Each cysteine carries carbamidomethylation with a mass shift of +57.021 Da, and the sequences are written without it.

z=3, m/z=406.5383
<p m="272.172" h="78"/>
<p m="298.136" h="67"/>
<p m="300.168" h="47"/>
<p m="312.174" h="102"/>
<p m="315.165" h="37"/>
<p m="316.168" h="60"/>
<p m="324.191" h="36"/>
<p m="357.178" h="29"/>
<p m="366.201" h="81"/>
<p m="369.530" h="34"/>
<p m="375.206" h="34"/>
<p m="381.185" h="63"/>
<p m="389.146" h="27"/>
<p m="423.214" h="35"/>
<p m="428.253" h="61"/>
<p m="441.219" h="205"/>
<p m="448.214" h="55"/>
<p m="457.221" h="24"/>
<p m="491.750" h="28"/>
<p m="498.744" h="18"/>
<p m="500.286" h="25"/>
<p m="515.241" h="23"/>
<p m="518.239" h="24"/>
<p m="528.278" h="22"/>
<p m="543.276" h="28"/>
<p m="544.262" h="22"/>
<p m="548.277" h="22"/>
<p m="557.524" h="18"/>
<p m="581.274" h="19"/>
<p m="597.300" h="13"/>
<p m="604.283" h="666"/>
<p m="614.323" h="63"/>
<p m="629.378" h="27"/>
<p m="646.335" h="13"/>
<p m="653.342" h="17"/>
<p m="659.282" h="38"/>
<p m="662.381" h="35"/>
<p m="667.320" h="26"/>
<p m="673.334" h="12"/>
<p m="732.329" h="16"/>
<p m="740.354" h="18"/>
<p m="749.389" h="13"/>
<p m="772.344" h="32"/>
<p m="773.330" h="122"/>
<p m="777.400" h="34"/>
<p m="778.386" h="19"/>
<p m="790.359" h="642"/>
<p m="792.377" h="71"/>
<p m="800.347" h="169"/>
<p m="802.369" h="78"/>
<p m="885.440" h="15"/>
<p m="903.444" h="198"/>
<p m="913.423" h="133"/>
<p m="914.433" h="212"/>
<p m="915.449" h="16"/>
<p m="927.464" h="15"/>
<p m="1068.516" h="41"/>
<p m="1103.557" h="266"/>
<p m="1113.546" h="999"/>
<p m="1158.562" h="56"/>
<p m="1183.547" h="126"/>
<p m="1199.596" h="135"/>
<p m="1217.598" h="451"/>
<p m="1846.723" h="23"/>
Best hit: NK(lac)IWYEHR
Est. probability: 85%
Alternative assignments: -
Modifications: lactylation on K2; Calculated mass: 1216.5989 Da; Intensity explained: 51%; Bonds covered: 6 of 7; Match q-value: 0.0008; Source protein: Isocitrate dehydrogenase [NADP], mitochondrial (Idh2, P54071); Precursor neutral mass: 1216.593 Da
Peak identities: b2-NH3 (298.14) | int. IW (300.17) | y2 (312.17) | b2 (315.17) | y3-H2O (423.21) | b3 (428.25) | y3 (441.22) | int. K(lac)IW (500.29) | y7-H2O++ (543.28) | b4-NH3 (597.30) | y4 (604.28) | b4 (614.32) | y5-H2O (772.34) | y5-NH3 (773.33) | b5 (777.40) | y5 (790.36) | y6-H2O (885.44) | y6 (903.44) | y7 (1103.56) | parent (1217.60)

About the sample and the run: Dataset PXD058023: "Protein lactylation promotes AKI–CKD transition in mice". The sample comes from Mus musculus. The sample: material: kidney. Enzyme used for proteolysis: trypsin. The instrument used was timsTOF Pro. Note that fragments of known charge are reported as if singly charged.